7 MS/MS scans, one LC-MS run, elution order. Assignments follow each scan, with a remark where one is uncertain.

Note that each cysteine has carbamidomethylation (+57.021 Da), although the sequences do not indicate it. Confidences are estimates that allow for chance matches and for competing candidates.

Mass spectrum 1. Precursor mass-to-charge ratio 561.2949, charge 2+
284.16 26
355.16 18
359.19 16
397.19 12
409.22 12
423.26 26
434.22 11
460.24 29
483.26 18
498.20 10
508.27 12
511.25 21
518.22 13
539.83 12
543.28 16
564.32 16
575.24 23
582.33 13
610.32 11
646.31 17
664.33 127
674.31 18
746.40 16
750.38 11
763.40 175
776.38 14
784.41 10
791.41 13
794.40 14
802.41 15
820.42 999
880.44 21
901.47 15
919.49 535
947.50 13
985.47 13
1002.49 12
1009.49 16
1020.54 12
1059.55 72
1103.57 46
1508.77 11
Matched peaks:
y3 +LYK 423.26
y6 +DGS(-h2o) 664.33
y7 +V 763.40
y8 +G 820.42
y9 +V 919.49
y10 +T 1020.54
b4 359.19
y8-H2O 802.41
y9-H2O 901.47
b3-H2O 284.16
b9-H2O 794.40
int DGS(-h2o)L 355.16
Peptide call: TTVGVDGS(-h2o)LYK
Chance of being right: 0.75
Runners-up: TTVGVD(-h2o)GSLYK [0.10]
Same sequence; the site is what is uncertain.
Species: Mus musculus; Measured neutral mass: 1120.575 Da

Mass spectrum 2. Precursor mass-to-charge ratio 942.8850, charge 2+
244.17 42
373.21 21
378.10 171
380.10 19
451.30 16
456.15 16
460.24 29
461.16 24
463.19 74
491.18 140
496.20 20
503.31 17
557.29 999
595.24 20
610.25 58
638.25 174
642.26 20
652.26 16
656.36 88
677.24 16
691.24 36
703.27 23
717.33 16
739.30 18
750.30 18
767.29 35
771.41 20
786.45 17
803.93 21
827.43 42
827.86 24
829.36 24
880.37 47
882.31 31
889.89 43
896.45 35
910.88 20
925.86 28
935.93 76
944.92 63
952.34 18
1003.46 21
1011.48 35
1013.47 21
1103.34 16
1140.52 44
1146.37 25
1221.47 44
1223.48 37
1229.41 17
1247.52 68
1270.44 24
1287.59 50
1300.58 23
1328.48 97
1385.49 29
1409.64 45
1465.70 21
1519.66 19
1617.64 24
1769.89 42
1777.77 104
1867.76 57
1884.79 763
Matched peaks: none
Peptide call: not identified
Measured neutral mass: 1883.755 Da

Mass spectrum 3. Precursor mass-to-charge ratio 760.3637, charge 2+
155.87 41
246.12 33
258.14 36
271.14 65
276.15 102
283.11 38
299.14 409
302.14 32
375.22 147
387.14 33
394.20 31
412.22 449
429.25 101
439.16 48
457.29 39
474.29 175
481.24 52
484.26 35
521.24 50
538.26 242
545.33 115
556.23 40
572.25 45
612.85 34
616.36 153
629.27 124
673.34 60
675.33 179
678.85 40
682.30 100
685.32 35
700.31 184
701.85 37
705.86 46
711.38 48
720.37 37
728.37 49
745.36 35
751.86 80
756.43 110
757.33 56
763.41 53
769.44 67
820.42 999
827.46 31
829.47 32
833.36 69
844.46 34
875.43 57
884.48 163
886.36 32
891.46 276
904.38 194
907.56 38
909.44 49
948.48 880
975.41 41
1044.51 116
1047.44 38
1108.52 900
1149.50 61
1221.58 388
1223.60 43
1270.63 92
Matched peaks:
y2 +EK 276.15
y3 +V 375.22
y4 +V 474.29
y5 +A 545.33
y6 +A 616.36
y7 +M(ox) 763.41
y8 +G 820.42
y9 +A 891.46
y10 +G 948.48
y11 +C 1108.52
y12 +L 1221.58
y13++ +Q 675.33
b3 +(fo)-AAQ 299.14
b4 +L 412.22
b5 +C 572.25
b6 +G 629.27
b7 +A 700.31
b8 +G 757.33
b9 +M(ox) 904.38
b10 +A 975.41
y2-H2O 258.14
y8-CH4SO 756.43
y9-CH4SO 827.46
y10-CH4SO 884.48
y11-CH4SO 1044.51
y14-H2O++ 701.85
b4-H2O 394.20
b7-H2O 682.30
b9-H2O 886.36
a3 271.14
p-NH3++ 751.86
Peptide call: (fo)-AAQLCGAGM(ox)AAVVEK
Chance of being right: 0.90
Species: Mus musculus; Measured neutral mass: 1518.713 Da

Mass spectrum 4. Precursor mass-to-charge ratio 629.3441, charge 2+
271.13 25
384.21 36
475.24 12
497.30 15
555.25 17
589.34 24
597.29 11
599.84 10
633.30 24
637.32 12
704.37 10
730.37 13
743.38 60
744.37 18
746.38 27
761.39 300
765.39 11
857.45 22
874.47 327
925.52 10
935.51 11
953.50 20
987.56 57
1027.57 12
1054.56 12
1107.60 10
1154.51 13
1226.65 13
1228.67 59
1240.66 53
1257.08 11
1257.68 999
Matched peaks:
y5 589.34
y6 +D 704.37
y7 +G 761.39
y8 +I 874.47
y9 +I 987.56
b2 +(fo)-EL 271.13
b3 +I 384.21
b4 +I 497.30
b8 953.50
b9 +T 1054.56
y7-H2O 743.38
y7-NH3 744.37
y8-NH3 857.45
b8-H2O 935.51
p 1257.68
Peptide call: (fo)-ELIIGDRQTGK
Chance of being right: 0.80
Measured neutral mass: 1256.674 Da

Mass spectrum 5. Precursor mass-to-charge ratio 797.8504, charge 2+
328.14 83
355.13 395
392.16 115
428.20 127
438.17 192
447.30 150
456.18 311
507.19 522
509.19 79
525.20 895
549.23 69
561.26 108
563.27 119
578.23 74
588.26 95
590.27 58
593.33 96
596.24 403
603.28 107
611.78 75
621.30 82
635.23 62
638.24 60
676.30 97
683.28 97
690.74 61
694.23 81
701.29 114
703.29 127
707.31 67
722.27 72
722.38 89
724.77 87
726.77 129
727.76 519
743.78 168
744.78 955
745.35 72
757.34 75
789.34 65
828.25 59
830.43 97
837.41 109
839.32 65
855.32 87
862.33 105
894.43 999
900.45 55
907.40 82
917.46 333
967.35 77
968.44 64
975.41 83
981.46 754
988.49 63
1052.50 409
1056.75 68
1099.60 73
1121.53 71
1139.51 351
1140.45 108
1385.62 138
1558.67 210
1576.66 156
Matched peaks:
y5 593.33
y6 +E 722.38
y7 +D 837.41
y8 +G 894.43
y9 +S 981.46
y10 +A 1052.50
y11 +S 1139.51
b2 +(fo)-YY 355.13
b3 +T 456.18
b6 +SAS 701.29
y8-CH4SO 830.43
y9-CH4SO 917.46
y11-H2O 1121.53
y11-H2O++ 561.26
y12-H2O++ 611.78
y13-H2O 1385.62
b3-H2O 438.17
b4-H2O 525.20
b5-H2O 596.24
b6-H2O 683.28
b8-H2O 855.32
p-NH3++ 789.34
Peptide call: (fo)-YYTSASGDEM(ox)VSLK
Chance of being right: 0.90
Species: Mus musculus; Measured neutral mass: 1593.686 Da

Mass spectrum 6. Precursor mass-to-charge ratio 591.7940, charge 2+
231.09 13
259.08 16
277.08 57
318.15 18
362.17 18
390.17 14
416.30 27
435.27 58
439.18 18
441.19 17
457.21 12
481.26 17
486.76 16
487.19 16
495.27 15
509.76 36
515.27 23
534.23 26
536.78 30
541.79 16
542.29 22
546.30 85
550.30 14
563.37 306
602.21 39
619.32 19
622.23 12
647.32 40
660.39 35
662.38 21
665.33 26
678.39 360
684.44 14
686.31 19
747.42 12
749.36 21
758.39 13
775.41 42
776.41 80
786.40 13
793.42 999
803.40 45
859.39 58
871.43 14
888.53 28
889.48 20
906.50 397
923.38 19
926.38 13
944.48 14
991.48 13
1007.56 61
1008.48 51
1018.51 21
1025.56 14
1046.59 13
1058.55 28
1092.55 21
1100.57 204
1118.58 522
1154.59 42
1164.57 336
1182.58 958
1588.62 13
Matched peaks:
y3 +RIK 416.30
y4 +F 563.37
y5 +D 678.39
y6 +D 793.42
y7 +L 906.50
y8 +T 1007.56
b2 +(fo)-M(ox)T 277.08
b3 +L 390.17
y5-H2O 660.39
y6-H2O 775.41
y7-NH3 889.48
y8-H2O++ 495.27
b2-H2O 259.08
b4-H2O 487.19
b5-H2O 602.21
a3 362.17
p 1182.58
int DDFR 534.23
Peptide call: (fo)-M(ox)TLDDFRIK
Chance of being right: 0.85
Species: Homo sapiens; Measured neutral mass: 1181.573 Da

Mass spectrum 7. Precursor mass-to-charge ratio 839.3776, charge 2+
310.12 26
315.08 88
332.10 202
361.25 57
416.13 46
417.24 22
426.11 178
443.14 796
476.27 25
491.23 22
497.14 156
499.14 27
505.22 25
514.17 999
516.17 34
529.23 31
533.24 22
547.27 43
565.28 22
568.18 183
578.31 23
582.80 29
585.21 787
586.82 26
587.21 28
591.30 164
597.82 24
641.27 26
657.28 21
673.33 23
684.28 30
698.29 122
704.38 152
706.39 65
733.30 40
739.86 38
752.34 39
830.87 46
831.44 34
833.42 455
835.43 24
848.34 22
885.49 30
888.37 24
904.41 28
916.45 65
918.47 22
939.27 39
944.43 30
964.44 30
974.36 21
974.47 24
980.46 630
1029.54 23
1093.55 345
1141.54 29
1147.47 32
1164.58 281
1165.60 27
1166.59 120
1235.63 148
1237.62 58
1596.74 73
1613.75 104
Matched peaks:
y3 +TLK 361.25
y4 +D 476.27
y5 +D 591.30
y6 +L 704.38
y7 +E 833.42
y8 +M(ox) 980.46
y9 +I 1093.55
y9++ 547.27
y10 +A 1164.58
y10++ 582.80
y11 +A 1235.63
b3 +CGN 332.10
b4 +Q(-nh3) 443.14
b5 +A 514.17
b6 +A 585.21
b7 +I 698.29
b9 +M(ox)E 974.36
b3-NH3 315.08
b4-NH3 426.11
b5-NH3 497.14
b6-NH3 568.18
p-NH3++ 830.87
Peptide call: CGNQ(-nh3)AAIM(ox)ELDDTLK
Chance of being right: 0.60
Runners-up: CGN(-nh3)QAAIM(ox)ELDDTLK [0.15]
Same sequence; the site is what is uncertain.
Measured neutral mass: 1676.741 Da

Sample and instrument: The sample is from Mus musculus. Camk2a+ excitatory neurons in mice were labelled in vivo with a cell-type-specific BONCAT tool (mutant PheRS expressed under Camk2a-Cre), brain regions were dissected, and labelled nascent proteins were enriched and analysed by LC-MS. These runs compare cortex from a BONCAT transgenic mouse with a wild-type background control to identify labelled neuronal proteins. Brain tissue sonicated in urea/SDS lysis buffer, lipid and nucleic acid removal, pre-clearing, enrichment of azide-labelled proteins on DBCO agarose beads, digestion, desalting; nanoElute C18 25 cm, 32 min gradient, timsTOF Pro DDA-PASEF. Experimental condition: extract: BONCAT-labelled protein enrichment (DBCO beads). Digestion of the proteins employed trypsin. Source instrument: timsTOF Pro.